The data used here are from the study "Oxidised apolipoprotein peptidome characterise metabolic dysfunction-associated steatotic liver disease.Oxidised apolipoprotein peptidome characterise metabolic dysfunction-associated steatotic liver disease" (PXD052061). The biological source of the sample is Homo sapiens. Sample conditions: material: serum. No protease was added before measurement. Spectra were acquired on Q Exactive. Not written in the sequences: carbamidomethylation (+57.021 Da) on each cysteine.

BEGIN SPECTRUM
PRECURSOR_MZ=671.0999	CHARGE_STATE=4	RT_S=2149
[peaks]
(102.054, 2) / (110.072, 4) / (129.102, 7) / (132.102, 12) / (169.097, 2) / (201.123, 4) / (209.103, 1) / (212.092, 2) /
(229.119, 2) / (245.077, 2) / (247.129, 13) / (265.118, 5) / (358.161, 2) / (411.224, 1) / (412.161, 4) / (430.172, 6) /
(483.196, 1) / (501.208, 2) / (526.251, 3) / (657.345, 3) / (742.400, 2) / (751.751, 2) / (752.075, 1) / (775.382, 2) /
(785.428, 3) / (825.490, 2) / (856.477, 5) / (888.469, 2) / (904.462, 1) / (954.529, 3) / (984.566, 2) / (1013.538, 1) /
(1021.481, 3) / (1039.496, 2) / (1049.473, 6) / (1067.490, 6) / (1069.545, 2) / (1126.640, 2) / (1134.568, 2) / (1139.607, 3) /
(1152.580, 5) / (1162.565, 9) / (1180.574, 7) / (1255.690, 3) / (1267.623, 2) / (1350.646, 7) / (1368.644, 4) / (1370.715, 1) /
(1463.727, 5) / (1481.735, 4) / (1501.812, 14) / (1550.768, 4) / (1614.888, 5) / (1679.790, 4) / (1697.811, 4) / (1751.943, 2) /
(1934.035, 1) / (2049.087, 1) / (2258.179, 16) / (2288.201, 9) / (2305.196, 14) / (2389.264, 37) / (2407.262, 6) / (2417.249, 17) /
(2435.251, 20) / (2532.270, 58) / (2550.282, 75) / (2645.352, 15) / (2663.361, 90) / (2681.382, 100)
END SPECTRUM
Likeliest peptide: EYHAKATEHLSTLSEKAKPALEDL - 0.99
PTMs: none
Calculated monoisotopic mass: 2680.3708 Da
Precursor mass error: -0.1 ppm
Bond coverage: 13 of 23
Measured neutral mass: 2680.370 Da
Residues the ladder does not order: E1-Y2, K5-E8, S11-T12, S14-E15, A17-K18, P19-E22
Annotated peaks:
102.054 → a(1)
110.072 → imm. H
132.102 → y(1)
169.097 → int(PA)
201.123 → int(LS)
209.103 → int(HA)
229.119 → y(2)-H2O
245.077 → int(ED)
247.129 → y(2)
265.118 → a(2)
358.161 → y(3)-H2O
411.224 → int(PALE)
412.161 → b(3)-H2O
430.172 → b(3)
483.196 → b(4)-H2O
501.208 → b(4)
526.251 → int(PALED)
657.345 → y(6)
742.400 → y(14)-H2O(2+)
856.477 → y(8)
984.566 → y(9)
1039.496 → a(9)
1049.473 → b(9)-H2O
1067.490 → b(9)
1152.580 → a(10)
1162.565 → b(10)-H2O
1180.574 → b(10)
1350.646 → b(12)-H2O
1368.644 → b(12)
1463.727 → b(13)-H2O
1481.735 → b(13)
1501.812 → y(14)
1550.768 → b(14)-H2O
1614.888 → y(15)
1679.790 → b(15)-H2O
1697.811 → b(15)
1751.943 → y(16)
2288.201 → b(21)-H2O
2389.264 → y(22)
2407.262 → a(22)
2417.249 → b(22)-H2O
2435.251 → b(22)
2532.270 → b(23)-H2O
2550.282 → b(23)
2681.382 → prec